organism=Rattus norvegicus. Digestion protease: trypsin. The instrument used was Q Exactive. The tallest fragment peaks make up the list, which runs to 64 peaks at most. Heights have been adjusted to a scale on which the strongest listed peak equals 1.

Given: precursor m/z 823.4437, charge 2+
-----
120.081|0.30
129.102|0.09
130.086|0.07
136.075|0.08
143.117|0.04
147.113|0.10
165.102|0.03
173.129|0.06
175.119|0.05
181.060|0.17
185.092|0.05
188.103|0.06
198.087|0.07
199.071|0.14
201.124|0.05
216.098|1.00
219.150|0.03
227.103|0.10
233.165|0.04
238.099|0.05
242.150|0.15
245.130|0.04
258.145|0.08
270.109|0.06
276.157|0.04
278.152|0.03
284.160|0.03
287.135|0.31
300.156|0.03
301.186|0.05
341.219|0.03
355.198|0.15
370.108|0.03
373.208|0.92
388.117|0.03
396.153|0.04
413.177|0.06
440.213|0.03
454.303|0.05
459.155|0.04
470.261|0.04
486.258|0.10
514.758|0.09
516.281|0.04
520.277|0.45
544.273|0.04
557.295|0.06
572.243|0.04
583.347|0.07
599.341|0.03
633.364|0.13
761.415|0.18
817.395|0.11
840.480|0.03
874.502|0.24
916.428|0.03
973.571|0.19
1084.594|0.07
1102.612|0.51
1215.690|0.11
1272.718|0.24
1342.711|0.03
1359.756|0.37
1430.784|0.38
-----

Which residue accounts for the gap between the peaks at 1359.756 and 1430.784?
The spacing comes out at 71.028. That corresponds to alanine (A), residue mass 71.037.

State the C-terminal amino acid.
Lysine, K.

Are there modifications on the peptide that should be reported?
No.

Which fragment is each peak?
147.113,y1
276.157,y2
373.208,y3
520.277,y4
633.364,y5
761.415,y6
874.502,y7
973.571,y8
1102.612,y9
1215.690,y10
1272.718,y11
1359.756,y12
1430.784,y13
216.098,b2
287.135,b3
544.273,b6
129.102,y1-18
130.086,y1-17
258.145,y2-18
355.198,y3-18
1084.594,y9-18
599.341,y10-18(2+)
198.087,b2-18
199.071,b2-17
270.109,b3-17
413.177,b5-18
188.103,a2
516.281,a6
227.103,int. PE
242.150,int. IQ
245.130,int. FP
300.156,int. GIE
341.219,int. VIQ
454.303,int. VIQL
470.261,int. EVIQ
120.081,imm. F

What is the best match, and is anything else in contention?
SQASGIEVIQLFPEK (prob. 0.99)